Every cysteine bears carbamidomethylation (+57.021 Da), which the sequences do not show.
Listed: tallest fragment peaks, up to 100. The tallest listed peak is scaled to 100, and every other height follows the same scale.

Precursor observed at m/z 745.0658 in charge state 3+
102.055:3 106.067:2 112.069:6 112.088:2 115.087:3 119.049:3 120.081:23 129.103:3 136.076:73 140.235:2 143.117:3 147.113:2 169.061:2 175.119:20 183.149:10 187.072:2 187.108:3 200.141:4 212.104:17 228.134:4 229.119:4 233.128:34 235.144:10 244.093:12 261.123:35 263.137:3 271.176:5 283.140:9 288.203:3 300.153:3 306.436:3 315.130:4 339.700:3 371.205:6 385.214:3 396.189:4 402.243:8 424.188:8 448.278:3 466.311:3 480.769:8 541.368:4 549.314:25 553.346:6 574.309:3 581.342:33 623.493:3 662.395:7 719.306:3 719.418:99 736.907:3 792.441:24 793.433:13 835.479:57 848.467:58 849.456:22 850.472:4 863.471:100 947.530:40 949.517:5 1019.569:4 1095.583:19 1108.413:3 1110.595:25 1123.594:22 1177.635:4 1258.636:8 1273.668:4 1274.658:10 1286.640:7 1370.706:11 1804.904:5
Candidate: DVRPIPNAPYYVEGIFNLR [0.99]
Molecular formula: C104H157N27O28 | Calculated monoisotopic mass: 2232.1691 Da | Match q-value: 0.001 | Precursor neutral mass: 2232.176 Da
Ion assignments: imm(E) at 102.055, imm(R-NH3) at 112.088, imm(F) at 120.081, imm(Y) at 136.076, EG-H2O internal at 169.061, y1 at 175.119, EG internal at 187.072, a2 at 187.108, NL-CO internal at 200.141, PN internal at 212.104, NL internal at 228.134, VE internal at 229.119, PY-CO internal at 233.128, YV-CO internal at 235.144, PY internal at 261.123, YV internal at 263.137, y2-NH3 at 271.176, PNA internal at 283.140, y2 at 288.203, EGI internal at 300.153, b6++ at 339.700, b3 at 371.205, y3-NH3 at 385.214, y3 at 402.243, PYY internal at 424.188, VRPI internal at 466.311, b9++ at 480.769, y4 at 549.314, a5 at 553.346, b5 at 581.342, y5 at 662.395, y6 at 719.418, b7 at 792.441, a8 at 835.479, y7 at 848.467, b8 at 863.471, y8 at 947.530, y9 at 1110.595, b10 at 1123.594, y10 at 1273.668, b11 at 1286.640, y11 at 1370.706

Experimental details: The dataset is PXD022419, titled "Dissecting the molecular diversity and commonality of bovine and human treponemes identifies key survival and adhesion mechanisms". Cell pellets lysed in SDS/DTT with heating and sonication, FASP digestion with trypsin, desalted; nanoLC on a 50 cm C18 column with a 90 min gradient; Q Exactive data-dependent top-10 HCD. Sample conditions: organism: Treponema pedis; material: cell pellet. Protease for the digest: trypsin. Recorded on Q Exactive.